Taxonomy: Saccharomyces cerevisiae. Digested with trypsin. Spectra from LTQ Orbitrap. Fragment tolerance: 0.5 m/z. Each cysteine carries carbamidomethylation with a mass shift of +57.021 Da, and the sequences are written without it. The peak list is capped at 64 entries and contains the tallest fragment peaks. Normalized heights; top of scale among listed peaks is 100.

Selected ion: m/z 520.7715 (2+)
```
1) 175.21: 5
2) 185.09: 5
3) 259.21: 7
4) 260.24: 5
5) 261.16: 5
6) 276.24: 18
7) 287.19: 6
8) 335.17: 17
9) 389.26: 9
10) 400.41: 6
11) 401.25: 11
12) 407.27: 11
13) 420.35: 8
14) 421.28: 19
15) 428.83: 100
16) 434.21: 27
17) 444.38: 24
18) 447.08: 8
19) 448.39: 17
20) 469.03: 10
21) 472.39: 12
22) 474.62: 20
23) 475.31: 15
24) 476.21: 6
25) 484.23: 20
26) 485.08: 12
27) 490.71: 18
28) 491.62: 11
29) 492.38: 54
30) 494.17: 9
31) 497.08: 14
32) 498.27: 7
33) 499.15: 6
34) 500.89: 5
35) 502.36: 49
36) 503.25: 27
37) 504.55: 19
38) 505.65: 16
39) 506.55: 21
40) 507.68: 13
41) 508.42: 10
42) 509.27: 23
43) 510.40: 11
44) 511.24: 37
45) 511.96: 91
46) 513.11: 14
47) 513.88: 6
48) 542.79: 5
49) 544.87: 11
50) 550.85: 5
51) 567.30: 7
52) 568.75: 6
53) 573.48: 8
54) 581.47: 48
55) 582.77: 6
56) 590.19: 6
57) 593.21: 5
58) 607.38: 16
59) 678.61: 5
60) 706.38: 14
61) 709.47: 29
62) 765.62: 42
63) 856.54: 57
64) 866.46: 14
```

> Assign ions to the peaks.
175.21 is y1, 335.17 is y2, 434.21 is y3, 581.47 is y4, 709.47 is y5, 856.54 is y6, 428.83 is y6++, 185.09 is b2, 607.38 is b5, 706.38 is b6, 866.46 is b7, 511.96 is parent-H2O++

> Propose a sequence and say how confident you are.
AIFQFVCR - 99%

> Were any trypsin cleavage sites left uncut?
No site was missed.